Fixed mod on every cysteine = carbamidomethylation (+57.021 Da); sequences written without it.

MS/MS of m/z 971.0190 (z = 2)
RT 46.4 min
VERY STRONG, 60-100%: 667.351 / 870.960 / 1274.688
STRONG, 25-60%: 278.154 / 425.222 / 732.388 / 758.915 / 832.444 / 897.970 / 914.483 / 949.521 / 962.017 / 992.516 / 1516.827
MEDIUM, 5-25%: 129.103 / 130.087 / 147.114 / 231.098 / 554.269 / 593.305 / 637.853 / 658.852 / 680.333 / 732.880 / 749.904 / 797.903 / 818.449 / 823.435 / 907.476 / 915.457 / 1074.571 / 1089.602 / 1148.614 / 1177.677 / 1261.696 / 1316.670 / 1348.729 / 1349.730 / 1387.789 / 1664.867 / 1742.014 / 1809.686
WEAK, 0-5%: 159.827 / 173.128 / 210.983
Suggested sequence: ISPTGHSLRPLDLEFMK (firm)
Modifications: none
Formula: C87H141N23O25S
Intensity explained: 81%
Bonds covered: 11 of 16
Protein match: Neuronal-specific septin-3 (SEPTIN3, Q9UH03)
Position in protein: 178-194
Measured neutral mass: 1940.023 Da
Order taken from the database: P3-H6, P10-D12
Ion assignments: {"129.103": "y1-H2O", "130.087": "y1-NH3", "147.114": "y1", "173.128": "a2", "278.154": "y2", "425.222": "y3", "554.269": "y4", "593.305": "b6", "637.853": "b12(2+)", "667.351": "y5", "680.333": "b7", "749.904": "b14-H2O(2+)", "758.915": "b14(2+)", "823.435": "b15-H2O(2+)", "832.444": "b15(2+)", "870.960": "y15(2+)", "897.970": "b16(2+)", "914.483": "y16(2+)", "949.521": "b9", "962.017": "p-H2O(2+)", "992.516": "y8", "1148.614": "y9", "1261.696": "y10", "1274.688": "b12", "1348.729": "y11", "1349.730": "y11+i", "1387.789": "b13", "1516.827": "b14"}

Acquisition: Species of origin: Homo sapiens. The fragmentation method was HCD.